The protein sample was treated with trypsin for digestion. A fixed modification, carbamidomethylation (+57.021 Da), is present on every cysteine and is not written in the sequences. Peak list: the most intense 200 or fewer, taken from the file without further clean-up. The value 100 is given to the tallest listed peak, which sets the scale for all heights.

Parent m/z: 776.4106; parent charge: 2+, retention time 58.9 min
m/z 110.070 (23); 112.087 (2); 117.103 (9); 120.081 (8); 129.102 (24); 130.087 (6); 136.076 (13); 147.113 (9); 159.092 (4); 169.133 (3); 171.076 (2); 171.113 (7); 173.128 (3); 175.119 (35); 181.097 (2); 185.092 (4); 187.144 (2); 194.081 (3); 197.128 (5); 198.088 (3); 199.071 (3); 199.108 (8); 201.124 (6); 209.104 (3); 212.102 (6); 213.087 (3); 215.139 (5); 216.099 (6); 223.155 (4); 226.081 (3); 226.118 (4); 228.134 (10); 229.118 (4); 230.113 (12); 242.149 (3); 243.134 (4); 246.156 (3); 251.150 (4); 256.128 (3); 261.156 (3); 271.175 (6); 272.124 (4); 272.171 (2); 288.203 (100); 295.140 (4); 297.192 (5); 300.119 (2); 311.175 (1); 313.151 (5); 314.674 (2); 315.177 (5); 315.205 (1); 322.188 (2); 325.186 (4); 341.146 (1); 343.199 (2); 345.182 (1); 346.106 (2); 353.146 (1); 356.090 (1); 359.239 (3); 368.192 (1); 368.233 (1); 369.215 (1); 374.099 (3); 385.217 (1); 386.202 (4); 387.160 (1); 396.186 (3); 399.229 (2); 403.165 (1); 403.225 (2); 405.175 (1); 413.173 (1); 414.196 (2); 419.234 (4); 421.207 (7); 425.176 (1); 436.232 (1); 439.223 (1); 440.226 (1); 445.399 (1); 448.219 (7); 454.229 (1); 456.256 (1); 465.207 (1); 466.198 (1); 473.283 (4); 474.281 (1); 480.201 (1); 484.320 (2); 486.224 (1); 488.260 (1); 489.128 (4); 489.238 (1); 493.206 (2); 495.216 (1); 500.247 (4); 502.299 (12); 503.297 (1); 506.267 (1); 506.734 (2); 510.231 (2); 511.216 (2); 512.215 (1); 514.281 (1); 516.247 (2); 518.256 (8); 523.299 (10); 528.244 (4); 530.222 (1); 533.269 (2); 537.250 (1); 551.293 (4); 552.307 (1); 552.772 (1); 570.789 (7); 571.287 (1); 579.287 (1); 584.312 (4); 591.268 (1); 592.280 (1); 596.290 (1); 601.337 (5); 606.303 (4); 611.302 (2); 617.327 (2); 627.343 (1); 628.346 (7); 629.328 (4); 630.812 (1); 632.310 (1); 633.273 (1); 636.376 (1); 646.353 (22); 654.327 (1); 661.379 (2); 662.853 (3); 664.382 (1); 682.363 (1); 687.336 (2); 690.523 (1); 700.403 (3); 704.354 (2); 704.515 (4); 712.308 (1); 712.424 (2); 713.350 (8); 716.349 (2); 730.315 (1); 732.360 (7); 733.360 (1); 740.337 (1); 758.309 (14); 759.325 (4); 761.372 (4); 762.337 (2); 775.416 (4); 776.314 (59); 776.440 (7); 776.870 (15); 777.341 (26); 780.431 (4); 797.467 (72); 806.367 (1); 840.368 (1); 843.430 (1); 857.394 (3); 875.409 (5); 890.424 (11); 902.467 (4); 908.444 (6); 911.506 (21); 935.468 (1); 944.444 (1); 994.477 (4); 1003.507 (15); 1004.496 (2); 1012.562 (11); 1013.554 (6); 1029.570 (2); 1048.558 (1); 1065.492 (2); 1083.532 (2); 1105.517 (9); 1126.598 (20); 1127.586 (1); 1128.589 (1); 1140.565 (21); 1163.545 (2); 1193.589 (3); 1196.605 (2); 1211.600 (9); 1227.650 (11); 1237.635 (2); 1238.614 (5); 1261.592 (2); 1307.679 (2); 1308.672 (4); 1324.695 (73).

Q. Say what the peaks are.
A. imm. R-NH3 (112.09); y1 (175.12); b2 (228.13); y2 (246.16); internal PTN-H2O (295.14); a3 (297.19); internal PTN (313.15); b3 (325.19); y3 (359.24); internal PTNT (414.20); y8²⁺ (456.26); y4 (473.28); internal PTNTN (528.24); y5-NH3 (584.31); y5 (601.34); y12²⁺ (662.85); y6 (700.40); y7-NH3 (780.43); y7 (797.47); y8 (911.51); y9 (1012.56); y10 (1126.60); b11 (1193.59); y11 (1227.65); y12-NH3 (1307.68); y12 (1324.70)

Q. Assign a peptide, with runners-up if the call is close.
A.
  VQPTNTNPVQNLAR 99%

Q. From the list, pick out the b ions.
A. b2, b3 and b11.

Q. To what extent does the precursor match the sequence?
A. The theoretical m/z is 776.4155, which gives an error of -6.3 ppm.

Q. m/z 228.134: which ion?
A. It is b2 at m/z 228.134: the first 2 residues (VQ), charge 1+.